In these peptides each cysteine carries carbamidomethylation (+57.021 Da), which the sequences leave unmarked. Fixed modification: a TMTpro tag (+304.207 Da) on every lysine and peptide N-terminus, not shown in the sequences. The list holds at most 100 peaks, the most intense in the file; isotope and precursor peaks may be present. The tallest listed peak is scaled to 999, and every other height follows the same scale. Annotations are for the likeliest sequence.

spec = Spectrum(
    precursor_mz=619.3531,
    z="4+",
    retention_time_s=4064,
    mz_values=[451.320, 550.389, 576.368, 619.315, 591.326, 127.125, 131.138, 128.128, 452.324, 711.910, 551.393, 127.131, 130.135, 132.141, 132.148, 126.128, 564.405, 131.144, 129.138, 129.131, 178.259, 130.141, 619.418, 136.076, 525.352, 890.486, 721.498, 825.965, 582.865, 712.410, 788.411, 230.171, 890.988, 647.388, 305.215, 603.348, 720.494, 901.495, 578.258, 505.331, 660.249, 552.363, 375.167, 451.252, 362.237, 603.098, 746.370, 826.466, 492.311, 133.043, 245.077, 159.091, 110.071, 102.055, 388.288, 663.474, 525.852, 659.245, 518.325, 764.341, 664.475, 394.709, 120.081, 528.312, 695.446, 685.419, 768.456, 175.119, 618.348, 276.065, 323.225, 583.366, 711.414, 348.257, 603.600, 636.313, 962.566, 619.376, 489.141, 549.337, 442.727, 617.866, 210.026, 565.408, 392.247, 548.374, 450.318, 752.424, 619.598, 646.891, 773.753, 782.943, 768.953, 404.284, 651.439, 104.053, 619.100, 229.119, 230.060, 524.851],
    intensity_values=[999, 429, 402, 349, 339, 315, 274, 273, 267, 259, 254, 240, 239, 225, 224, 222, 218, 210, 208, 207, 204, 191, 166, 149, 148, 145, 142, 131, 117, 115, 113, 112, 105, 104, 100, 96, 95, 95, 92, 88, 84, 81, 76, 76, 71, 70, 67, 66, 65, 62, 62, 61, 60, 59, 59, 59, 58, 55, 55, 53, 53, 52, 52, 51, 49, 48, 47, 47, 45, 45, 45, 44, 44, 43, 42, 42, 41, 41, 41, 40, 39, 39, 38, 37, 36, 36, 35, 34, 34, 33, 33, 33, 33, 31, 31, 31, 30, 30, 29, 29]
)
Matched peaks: 451.320 y1, 564.405 y2, 695.446 y3, 591.326 y7²⁺, 404.284 b1, 518.325 b2, 525.352 b4²⁺, 582.865 b5²⁺, 647.388 b6²⁺, 711.910 b7²⁺, 768.456 b8²⁺, 825.965 b9²⁺, 890.486 b10²⁺, 102.055 E immonium, 104.053 M immonium, 305.215 tag ion, 126.128 tag reporter, 127.125 tag reporter, 127.131 tag reporter, 128.128 tag reporter, 129.131 tag reporter, 129.138 tag reporter, 130.135 tag reporter, 130.141 tag reporter, 131.138 tag reporter, 131.144 tag reporter, 132.141 tag reporter, 132.148 tag reporter, 452.324 y1+i, 525.852 b4²⁺+i, 565.408 y2+i, 583.366 b5²⁺+i, 712.410 b7²⁺+i, 768.953 b8²⁺+i, 826.466 b9²⁺+i, 890.988 b10²⁺+i
Rank 1: VNVKN[Deamidated]EEIDEMIK
Estimated confidence: 90%
Modifications: deamidation on N5; Monoisotopic mass: 2473.3920 Da; Cleavages seen: 11 of 12; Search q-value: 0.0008; Protein match: Myosin regulatory light chain 2, ventricular/cardiac muscle isoform (Myl2, P51667)

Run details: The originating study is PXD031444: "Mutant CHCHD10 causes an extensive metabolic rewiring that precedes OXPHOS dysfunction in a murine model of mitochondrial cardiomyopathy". Species: Mus musculus. Recorded for this sample: material: heart. Cleaved with trypsin. Mass spectrometer: Orbitrap Fusion Lumos. Fragmentation method: HCD.